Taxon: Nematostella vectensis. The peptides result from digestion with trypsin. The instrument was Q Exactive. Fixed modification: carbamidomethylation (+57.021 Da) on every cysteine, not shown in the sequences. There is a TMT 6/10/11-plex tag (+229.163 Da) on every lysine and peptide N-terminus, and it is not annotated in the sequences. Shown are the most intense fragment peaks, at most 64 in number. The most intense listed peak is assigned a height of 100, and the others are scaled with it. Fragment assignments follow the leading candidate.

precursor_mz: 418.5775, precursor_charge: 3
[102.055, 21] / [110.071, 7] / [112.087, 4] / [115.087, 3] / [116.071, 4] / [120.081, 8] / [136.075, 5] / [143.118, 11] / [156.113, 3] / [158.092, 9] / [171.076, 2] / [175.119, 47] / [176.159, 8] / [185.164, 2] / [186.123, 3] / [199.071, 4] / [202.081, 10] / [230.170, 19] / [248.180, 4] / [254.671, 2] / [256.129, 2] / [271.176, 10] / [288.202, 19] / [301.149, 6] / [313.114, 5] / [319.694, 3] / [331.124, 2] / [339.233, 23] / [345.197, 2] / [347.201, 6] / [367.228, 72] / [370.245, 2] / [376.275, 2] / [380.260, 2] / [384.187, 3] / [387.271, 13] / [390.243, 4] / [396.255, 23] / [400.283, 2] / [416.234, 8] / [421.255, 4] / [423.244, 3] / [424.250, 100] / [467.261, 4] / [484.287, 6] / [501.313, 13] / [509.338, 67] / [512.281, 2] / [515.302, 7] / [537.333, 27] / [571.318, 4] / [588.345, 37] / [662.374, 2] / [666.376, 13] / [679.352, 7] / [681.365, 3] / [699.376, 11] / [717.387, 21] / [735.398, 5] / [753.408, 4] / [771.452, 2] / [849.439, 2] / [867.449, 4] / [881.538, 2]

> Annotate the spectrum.
y1 +R = 175.119; y2 +L = 288.202; y3 +V = 387.271; y4 +N = 501.313; y5 +S = 588.345; y6 +E = 717.387; b1 +H = 367.228; b2 +G = 424.250; b3 +L = 537.333; b4 +E = 666.376; b5 +S = 753.408; b6 +N = 867.449; y1-NH3 = 158.092; y2-NH3 = 271.176; y3-NH3 = 370.245; y4-NH3 = 484.287; y5-NH3 = 571.318; y6-H2O = 699.376; b5-H2O = 735.398; b6-H2O = 849.439; a1 = 339.233; a2 = 396.255; a3 = 509.338; internal-SN = 202.081; internal-SNV = 301.149; internal-ESN-H2O = 313.114; internal-ESN = 331.124; imm. E = 102.055; imm. H = 110.071; imm. R-NH3 = 112.087; tag ion = 230.170

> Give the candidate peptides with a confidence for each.
HGLESNVLR (confidence 99%)